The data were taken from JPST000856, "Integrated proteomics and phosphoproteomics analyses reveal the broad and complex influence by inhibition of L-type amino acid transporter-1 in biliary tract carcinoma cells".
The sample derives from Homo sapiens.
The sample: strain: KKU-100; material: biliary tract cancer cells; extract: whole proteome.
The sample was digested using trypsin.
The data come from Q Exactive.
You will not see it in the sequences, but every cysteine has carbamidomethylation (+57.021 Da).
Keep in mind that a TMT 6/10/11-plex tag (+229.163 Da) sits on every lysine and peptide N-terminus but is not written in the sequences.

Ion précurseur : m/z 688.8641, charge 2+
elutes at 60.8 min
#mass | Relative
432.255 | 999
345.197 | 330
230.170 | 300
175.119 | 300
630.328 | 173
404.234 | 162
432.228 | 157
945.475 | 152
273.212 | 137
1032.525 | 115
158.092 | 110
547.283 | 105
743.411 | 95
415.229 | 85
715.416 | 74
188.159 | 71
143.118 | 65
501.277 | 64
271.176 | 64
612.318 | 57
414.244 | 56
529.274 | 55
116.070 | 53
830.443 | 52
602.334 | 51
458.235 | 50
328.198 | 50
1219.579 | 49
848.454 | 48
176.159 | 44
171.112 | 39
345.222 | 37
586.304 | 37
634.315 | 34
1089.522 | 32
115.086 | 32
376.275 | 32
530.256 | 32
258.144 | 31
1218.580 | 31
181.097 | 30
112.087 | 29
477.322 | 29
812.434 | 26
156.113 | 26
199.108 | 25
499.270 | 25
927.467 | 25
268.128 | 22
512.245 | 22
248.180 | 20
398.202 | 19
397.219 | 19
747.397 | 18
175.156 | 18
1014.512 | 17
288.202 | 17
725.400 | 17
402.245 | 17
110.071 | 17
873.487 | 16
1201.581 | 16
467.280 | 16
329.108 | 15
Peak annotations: {"y1": 175.119, "y2": 288.202, "y3": 345.222, "y4": 432.255, "y5": 547.283, "y6": 634.315, "y7": 747.397, "y8": 848.454, "b1": 345.197, "b2": 432.228, "b4": 630.328, "b5": 743.411, "b6": 830.443, "b7": 945.475, "b9": 1089.522, "y1-NH3": 158.092, "y2-NH3": 271.176, "y3-NH3": 328.198, "y4-H2O": 414.244, "y4-NH3": 415.229, "y5-NH3": 530.256, "b4-H2O": 612.318, "b5-H2O": 725.400, "b6-H2O": 812.434, "b7-H2O": 927.467, "a2": 404.234, "a4": 602.334, "a5": 715.416, "int(GI-CO)": 143.118, "int(GI)": 171.112, "int(PT-H2O)": 181.097, "int(PT)": 199.108, "int(SGI)": 258.144, "imm R-NH3": 112.087, "intact tag": 230.170}
Assignment: DSPTLSN[+0.9840]SGIR
Confidence: very high
Elemental formula: C54[13C]4H98N15[15N]O22
Calculated monoisotopic mass: 1375.7146 Da
Error: -0.7 ppm
Explained intensity: 78%
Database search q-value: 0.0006
From protein: Endoplasmic reticulum transmembrane helix translocase (ATP13A1, Q9HD20)